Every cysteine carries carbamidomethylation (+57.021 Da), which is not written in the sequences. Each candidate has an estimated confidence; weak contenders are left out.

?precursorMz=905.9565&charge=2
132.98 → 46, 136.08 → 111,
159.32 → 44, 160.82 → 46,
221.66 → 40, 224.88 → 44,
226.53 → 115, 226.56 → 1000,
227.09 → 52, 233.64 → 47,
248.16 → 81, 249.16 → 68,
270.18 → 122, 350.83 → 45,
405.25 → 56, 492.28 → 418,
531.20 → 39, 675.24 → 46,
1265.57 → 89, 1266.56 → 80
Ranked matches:
1) VGIYINEEGNMVPFTK (prob. 0.90)
PTMs: none
Order not shown by the fragments: V1-I3, Y4-I5, N6-V12, P13-F14, T15-K16
Labelled peaks: 136.08 -> Imm-Y; 248.16 -> y2; 270.18 -> b3; 492.28 -> y4; 1265.57 -> y11

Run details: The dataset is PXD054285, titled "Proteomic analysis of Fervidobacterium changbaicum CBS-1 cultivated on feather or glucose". The sample derives from Fervidobacterium changbaicum. Recorded for this sample: strain: CBS-1; genome: CP026721. Peptides were produced with trypsin as the protease. Instrument for these spectra: Orbitrap Exploris 480.